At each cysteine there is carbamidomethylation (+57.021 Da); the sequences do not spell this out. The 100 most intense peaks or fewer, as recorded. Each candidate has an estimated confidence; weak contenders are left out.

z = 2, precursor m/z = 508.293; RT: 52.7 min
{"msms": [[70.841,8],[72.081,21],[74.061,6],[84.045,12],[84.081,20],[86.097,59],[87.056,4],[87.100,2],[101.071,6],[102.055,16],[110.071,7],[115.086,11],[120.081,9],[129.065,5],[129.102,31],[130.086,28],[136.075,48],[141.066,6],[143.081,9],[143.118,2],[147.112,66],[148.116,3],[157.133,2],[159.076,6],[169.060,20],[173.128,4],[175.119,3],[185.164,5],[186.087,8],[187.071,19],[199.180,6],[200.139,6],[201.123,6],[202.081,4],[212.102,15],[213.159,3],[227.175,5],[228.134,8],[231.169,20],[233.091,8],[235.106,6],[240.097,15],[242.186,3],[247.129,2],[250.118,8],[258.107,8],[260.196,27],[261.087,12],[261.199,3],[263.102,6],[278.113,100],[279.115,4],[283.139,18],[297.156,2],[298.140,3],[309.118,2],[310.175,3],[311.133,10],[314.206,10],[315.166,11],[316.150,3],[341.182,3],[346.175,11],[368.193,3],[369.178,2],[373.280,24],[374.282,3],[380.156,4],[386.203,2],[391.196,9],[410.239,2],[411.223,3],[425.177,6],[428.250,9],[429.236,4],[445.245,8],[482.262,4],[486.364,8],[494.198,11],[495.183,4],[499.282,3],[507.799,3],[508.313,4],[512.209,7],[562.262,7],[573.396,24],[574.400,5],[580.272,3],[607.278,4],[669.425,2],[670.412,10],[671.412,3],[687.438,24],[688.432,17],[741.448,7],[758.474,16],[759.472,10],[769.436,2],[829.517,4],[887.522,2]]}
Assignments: y_1 147.112 | y_2 260.196 | y_3 373.280 | y_4 486.364 | y_5 573.396 | y_6 687.438 | y_7 758.474 | y_8 829.517 | b_2 187.071 | b_3 258.107 | y_1-H2O 129.102 | y_1-NH3 130.086 | y_2-H2O 242.186 | y_6-H2O 669.425 | y_6-NH3 670.412 | y_7-NH3 741.448 | b_2-H2O 169.060 | b_3-H2O 240.097 | b_4-H2O 311.133 | b_5-H2O 425.177 | b_6-H2O 512.209 | a_1 102.055 | a_2 159.076 | prec-H2O 2+ 499.282 | internal NSI-H2O 297.156 | internal SIL 314.206 | internal NSI 315.166 | internal ANSI 386.203 | internal NSIL 428.250 | imm E-H2O 84.045 | imm K-NH3 84.081 | imm L/I 86.097 | imm N 87.056 | imm L/I iso1 87.100 | y_1 iso1 148.116 | y_2 iso1 261.199 | y_3 iso1 374.282 | y_5 iso1 574.400 | y_6-NH3 iso1 671.412 | y_7 iso1 759.472
Hits:
* EGAANSILIK	very strong, 99%
Theoretical neutral mass: 1014.5710 Da; Neutral mass: 1014.571 Da

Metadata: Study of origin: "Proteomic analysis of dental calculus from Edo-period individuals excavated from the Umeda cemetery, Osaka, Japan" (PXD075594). Proteolysis: trypsin. Measured on Q Exactive Plus (HCD).